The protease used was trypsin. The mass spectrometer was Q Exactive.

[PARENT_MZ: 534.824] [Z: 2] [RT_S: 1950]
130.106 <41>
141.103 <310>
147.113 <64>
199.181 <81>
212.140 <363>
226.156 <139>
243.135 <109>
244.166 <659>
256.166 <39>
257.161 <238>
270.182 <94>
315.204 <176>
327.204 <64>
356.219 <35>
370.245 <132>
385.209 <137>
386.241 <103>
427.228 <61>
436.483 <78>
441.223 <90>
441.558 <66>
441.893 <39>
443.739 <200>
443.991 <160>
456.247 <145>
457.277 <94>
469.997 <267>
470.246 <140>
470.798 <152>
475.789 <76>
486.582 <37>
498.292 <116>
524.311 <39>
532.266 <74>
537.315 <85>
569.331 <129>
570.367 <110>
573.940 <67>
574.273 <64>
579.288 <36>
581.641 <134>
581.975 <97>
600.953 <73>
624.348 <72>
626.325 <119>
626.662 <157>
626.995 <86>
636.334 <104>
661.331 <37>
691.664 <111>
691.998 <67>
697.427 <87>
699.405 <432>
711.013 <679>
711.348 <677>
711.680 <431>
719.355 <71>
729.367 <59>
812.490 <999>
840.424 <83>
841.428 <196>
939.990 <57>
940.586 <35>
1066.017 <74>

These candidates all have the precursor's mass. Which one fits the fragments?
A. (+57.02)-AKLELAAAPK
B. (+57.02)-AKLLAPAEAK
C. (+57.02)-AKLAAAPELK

Candidate A. b and y ions that find a matching peak: 12 for A, 7 for B and 7 for C.

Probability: 90%
Fragment matches:
147.11 → y1+
226.16 → y2-H2O+
244.17 → y2+
256.17 → LAA internal
257.16 → b2+
315.20 → y3+
327.20 → LAAA internal
356.22 → LEL internal
370.25 → b3+
385.21 → ELAA internal
386.24 → y4+
457.28 → y5+
470.80 → y9++
570.37 → y6+
699.41 → y7+
812.49 → y8+
940.59 → y9+